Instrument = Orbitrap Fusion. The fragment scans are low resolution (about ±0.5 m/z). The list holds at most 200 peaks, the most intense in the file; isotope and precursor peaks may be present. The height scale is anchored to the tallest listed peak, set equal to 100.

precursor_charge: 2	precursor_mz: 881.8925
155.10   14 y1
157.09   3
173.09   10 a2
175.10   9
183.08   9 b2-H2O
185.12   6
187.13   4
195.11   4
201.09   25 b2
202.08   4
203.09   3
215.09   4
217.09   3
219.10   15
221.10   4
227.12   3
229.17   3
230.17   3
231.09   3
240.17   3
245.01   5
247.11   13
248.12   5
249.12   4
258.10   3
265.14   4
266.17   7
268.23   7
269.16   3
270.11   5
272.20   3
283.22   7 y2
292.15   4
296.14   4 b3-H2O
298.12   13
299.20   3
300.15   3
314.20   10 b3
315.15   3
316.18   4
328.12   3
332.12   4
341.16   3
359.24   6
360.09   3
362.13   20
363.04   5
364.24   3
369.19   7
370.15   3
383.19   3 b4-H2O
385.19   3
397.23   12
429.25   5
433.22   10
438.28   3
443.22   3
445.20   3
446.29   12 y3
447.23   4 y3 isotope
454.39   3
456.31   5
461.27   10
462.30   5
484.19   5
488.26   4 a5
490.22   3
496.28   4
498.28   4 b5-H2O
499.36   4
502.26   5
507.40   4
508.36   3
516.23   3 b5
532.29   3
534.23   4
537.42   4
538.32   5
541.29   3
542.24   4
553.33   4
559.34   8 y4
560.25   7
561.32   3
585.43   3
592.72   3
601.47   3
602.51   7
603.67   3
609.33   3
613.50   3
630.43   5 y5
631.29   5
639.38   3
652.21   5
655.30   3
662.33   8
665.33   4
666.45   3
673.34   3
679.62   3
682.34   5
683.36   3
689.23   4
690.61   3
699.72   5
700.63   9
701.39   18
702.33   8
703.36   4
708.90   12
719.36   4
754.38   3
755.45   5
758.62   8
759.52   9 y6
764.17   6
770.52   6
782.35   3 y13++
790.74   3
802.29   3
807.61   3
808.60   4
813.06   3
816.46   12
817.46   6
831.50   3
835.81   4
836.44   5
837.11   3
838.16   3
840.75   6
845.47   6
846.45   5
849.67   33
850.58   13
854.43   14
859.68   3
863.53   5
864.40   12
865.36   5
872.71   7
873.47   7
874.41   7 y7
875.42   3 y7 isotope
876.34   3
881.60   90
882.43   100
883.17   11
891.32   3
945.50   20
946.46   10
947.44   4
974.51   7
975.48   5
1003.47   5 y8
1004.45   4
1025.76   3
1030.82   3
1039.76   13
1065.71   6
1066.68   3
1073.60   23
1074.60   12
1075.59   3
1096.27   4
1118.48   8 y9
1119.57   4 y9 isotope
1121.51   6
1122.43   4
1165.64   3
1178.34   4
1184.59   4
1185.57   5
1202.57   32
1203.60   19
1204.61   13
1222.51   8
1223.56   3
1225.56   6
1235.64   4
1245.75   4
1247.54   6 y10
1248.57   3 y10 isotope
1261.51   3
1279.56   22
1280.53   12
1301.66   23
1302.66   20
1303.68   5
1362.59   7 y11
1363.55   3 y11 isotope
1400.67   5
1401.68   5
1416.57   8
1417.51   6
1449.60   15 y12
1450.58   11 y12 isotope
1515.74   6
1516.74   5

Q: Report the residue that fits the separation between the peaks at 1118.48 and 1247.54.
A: The peaks are 129.06 apart, matching glutamate (E) with residue mass 129.04.

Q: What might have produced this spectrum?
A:
* EAISDEDEDEALYQK[Label:13C(6)15N(2)] (99%)